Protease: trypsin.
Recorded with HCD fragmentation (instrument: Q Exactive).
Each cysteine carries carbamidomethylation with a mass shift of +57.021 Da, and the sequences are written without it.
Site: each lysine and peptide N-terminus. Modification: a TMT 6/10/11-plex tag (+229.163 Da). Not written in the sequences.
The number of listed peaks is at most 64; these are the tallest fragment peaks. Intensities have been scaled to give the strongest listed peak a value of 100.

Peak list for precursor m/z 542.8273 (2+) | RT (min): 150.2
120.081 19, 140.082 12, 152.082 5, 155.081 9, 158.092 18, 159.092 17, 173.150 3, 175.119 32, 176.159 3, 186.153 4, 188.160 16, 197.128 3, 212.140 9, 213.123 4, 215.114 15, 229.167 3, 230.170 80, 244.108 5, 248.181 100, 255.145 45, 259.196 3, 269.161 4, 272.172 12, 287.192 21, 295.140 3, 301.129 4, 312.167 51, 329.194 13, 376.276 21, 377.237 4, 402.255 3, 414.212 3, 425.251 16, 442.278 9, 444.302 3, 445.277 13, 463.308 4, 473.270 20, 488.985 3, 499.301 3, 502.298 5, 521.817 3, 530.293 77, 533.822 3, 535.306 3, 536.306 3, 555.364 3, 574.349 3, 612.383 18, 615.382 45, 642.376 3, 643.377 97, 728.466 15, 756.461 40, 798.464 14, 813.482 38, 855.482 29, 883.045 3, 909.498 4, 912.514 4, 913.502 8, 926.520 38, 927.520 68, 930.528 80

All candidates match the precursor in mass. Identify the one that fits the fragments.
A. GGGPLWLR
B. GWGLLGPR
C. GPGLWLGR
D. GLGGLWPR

Chosen: B (GWGLLGPR).

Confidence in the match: 99%
Labelled peaks: 155.081 internal-GP | 158.092 y1-NH3 | 159.092 Imm-W | 175.119 y1 | 230.170 intact tag | 244.108 internal-WG | 255.145 y2-NH3 | 259.196 a1 | 272.172 y2 | 287.192 b1 | 312.167 y3-NH3 | 329.194 y3 | 425.251 y4-NH3 | 442.278 y4 | 445.277 a2 | 473.270 b2 | 502.298 a3 | 530.293 b3 | 533.822 precursor-H2O 2+ | 555.364 y5 | 612.383 y6 | 615.382 a4 | 643.377 b4 | 728.466 a5 | 756.461 b5 | 798.464 y7 | 813.482 b6